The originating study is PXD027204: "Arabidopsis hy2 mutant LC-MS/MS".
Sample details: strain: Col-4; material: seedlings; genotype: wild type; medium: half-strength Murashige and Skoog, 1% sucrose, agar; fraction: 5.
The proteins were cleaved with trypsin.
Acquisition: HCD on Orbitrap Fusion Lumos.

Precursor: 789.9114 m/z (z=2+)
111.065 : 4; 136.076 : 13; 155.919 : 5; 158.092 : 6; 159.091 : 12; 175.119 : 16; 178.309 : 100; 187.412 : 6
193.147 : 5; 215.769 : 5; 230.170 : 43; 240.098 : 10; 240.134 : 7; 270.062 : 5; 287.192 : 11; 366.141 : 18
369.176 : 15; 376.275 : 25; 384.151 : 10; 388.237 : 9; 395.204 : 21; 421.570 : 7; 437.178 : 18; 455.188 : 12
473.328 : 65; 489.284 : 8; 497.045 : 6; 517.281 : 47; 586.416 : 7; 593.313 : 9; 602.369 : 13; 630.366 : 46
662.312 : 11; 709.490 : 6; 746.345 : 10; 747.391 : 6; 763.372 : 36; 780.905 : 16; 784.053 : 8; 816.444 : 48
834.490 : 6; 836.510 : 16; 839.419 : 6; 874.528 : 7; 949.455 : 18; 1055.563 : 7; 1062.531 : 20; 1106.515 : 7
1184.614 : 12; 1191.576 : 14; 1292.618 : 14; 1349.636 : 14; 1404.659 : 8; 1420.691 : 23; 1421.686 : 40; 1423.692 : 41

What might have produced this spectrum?
#1 (+229.16)-GTEIWPAAEYGR, 0.99

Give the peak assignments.
136.076	immonium Y
158.092	y1-NH3
159.091	immonium W
175.119	y1
230.170	tag ion
240.134	int(PAA)
287.192	b1
369.176	int(PAAE)
388.237	b2
395.204	y3
489.284	a3
517.281	b3
602.369	a4
630.366	b4
746.345	y7-NH3
763.372	y7
780.905	p-H2O 2+
816.444	b5
949.455	y8
1055.563	b8
1062.531	y9
1184.614	b9
1191.576	y10
1292.618	y11

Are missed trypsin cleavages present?
No missed cleavages.